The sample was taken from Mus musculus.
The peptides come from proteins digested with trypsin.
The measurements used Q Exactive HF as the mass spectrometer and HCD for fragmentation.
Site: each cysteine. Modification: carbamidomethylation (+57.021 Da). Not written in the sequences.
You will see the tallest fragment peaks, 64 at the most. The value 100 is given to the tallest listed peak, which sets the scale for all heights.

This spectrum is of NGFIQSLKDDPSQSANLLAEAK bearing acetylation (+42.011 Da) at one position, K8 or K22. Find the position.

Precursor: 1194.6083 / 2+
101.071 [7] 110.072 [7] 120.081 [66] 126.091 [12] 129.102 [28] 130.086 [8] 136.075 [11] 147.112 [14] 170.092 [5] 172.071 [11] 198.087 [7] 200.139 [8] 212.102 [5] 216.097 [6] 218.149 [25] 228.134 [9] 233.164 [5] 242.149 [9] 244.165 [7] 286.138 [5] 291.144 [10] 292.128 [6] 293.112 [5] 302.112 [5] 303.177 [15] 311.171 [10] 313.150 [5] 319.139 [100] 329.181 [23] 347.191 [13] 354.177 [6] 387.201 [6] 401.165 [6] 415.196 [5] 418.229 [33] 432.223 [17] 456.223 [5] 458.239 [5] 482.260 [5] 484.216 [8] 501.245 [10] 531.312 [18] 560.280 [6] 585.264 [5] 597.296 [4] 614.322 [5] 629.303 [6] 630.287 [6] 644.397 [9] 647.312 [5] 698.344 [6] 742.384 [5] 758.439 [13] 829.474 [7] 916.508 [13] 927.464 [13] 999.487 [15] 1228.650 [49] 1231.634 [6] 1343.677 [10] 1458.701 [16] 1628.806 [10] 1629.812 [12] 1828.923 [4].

The site is K8, that is, NGFIQSLK[Acetyl]DDPSQSANLLAEAK. Evidence: y2 at 218.149, y4 at 418.229 and y12 at 1228.650. Fits K8. Does not fit K22.

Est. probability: 90%
Fragment annotation: [(101.071, "imm. Q"), (120.081, "imm. F"), (126.091, "imm. K(ac)-NH3"), (129.102, "y1-H2O"), (130.086, "y1-NH3"), (147.112, "y1"), (172.071, "b2"), (198.087, "internal QS-H2O"), (200.139, "y2-H2O"), (216.097, "internal QS"), (218.149, "y2"), (228.134, "internal NL"), (242.149, "internal IQ"), (286.138, "internal K[Acetyl]D"), (291.144, "a3"), (302.112, "b3-NH3"), (313.150, "internal PSQ"), (319.139, "b3"), (329.181, "y3-H2O"), (347.191, "y3"), (401.165, "internal K[Acetyl]DD"), (415.196, "b4-NH3"), (418.229, "y4"), (432.223, "b4"), (531.312, "y5"), (560.280, "b5"), (585.264, "internal PSQSAN"), (629.303, "b11 2+"), (630.287, "b6-NH3"), (644.397, "y6"), (647.312, "b6"), (742.384, "b7-H2O"), (758.439, "y7"), (829.474, "y8"), (916.508, "y9"), (1228.650, "y12"), (1343.677, "y13"), (1458.701, "y14"), (1628.806, "y15"), (1629.812, "y15 13C"), (1828.923, "y17")]